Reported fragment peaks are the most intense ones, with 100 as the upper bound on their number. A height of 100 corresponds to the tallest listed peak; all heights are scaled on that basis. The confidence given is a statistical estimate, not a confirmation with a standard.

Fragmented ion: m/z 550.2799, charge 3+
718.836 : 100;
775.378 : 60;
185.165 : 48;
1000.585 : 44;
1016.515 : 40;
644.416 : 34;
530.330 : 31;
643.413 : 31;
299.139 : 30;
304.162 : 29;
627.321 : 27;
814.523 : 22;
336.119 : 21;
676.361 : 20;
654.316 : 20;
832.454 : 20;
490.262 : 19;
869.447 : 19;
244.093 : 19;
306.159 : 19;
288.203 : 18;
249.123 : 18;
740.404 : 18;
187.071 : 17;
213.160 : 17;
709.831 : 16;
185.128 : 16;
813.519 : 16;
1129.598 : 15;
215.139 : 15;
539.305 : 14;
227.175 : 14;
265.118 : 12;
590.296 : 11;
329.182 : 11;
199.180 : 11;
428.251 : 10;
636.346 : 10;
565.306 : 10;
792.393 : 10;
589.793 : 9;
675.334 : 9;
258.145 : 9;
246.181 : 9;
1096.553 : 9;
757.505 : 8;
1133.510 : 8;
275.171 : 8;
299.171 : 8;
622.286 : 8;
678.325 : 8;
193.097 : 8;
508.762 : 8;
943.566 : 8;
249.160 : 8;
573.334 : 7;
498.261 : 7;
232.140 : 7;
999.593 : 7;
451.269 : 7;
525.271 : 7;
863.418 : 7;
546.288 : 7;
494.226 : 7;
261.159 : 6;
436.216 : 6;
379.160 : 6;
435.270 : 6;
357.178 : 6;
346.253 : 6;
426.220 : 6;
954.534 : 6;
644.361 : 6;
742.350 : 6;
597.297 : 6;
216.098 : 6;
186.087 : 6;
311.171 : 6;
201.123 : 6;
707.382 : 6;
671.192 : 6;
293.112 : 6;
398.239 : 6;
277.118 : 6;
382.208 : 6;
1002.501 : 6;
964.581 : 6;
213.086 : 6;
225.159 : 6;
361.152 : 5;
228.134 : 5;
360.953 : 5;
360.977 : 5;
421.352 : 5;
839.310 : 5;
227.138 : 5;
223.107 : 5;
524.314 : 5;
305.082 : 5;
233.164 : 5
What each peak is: b2 185.128; y2-NH3 258.145; y2 275.171; a4 329.182; b4 357.178; y7-H2O²⁺ 426.220; y4 490.262; y8²⁺ 508.762; y9²⁺ 565.306; y5 627.321; y6 740.404; y7 869.447; y8 1016.515; y9 1129.598
First choice: LADGYLFEIHSQQK, probability 99%
PTMs: none
Formula: C75H113N19O23
Calculated monoisotopic mass: 1647.8257 Da
Error: -4.7 ppm
Matched intensity: 16%
Bonds covered: 9 of 13
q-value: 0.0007
Protein: Fibronectin-binding protein, putative (CT0745, Q8KEE4)
Protein positions: 19-32
Measured neutral mass: 1647.818 Da
Order not shown by the fragments: L1-A2, D3-G4, S11-Q12, Q13-K14

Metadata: The biological source of the sample is Chlorobaculum tepidum TLS. The peptides result from digestion with trypsin. The technique used to fragment the peptides was HCD.